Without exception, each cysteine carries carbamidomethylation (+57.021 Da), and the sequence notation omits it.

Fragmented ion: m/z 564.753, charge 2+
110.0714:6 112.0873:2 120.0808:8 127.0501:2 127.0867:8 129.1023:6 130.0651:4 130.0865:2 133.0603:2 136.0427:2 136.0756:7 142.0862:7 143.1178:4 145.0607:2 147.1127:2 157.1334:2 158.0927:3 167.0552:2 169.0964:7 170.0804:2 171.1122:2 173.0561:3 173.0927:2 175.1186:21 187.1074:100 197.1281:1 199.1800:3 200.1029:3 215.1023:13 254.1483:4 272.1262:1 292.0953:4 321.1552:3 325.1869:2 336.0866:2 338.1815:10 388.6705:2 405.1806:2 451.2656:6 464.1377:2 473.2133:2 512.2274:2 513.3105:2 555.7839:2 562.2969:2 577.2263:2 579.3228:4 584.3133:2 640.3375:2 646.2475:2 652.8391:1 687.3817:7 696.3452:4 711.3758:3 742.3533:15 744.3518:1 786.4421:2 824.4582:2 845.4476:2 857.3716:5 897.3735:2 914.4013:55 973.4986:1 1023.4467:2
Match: DVGDM(diox)QLYR - fairly confident
Modified residues: dioxidation on M5
Monoisotopic mass: 1127.4917 Da
Intensity explained: 66%
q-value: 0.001
Precursor neutral mass: 1127.491 Da
Residues whose order the peaks leave open: D1-V2
What each peak is: {"112.0873": "imm(R-NH3)", "136.0756": "imm(Y)", "145.0607": "internal-GD-CO", "158.0927": "y1-NH3", "173.0561": "internal-GD", "175.1186": "y1", "187.1074": "a2", "215.1023": "b2", "272.1262": "b3", "292.0953": "internal-M(diox)Q", "321.1552": "y2-NH3", "336.0866": "internal-GDM(diox)", "338.1815": "y2", "405.1806": "internal-M(diox)QL", "451.2656": "y3", "562.2969": "y4-NH3", "579.3228": "y4", "742.3533": "y5", "897.3735": "y7-NH3", "914.4013": "y7"}

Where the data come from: Digestion of the proteins employed trypsin. Tandem mass spectra were obtained on Q Exactive by means of HCD fragmentation.